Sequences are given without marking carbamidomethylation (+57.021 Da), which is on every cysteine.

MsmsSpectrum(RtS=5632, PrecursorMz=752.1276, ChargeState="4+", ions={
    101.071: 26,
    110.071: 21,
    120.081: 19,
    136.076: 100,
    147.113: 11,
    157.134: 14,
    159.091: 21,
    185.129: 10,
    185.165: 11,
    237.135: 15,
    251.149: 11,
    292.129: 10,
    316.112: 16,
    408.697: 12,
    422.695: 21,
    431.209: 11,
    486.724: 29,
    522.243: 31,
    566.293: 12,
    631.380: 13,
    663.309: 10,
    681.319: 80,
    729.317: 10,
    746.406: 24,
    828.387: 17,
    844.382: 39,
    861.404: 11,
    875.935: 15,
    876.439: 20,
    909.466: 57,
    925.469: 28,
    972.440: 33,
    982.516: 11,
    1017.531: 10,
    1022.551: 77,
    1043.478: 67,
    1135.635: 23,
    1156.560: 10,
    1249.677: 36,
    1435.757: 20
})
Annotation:
237.135: b2
566.293: b5
681.319: b6
844.382: b7
422.695: b7++
972.440: b8
486.724: b8++
1043.478: b9
522.243: b9++
1156.560: b10
663.309: b6-H2O
157.134: int. AI-CO
185.129: int. AI
292.129: int. YQ
316.112: int. DAE
101.071: imm. Q
110.071: imm. H
136.076: imm. Y
159.091: imm. W
Candidates, best first:
- VHTVEDYQAIVDAEWN[Deamidated]ILYDKLEKI, probability 0.90
Mods: deamidation on N16
Formula: C138H209N31O44
Calculated monoisotopic mass: 3004.5070 Da
Explained intensity: 56%
Protein: T-complex protein 1 subunit eta (CCT7, Q99832)
Position in protein: 257-281
Observed mass: 3004.481 Da

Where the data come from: Sample: Homo sapiens. Sample conditions: extract: K-GG peptide immunoprecipitation; dose: 15 mg protein input. The fragments were produced by HCD.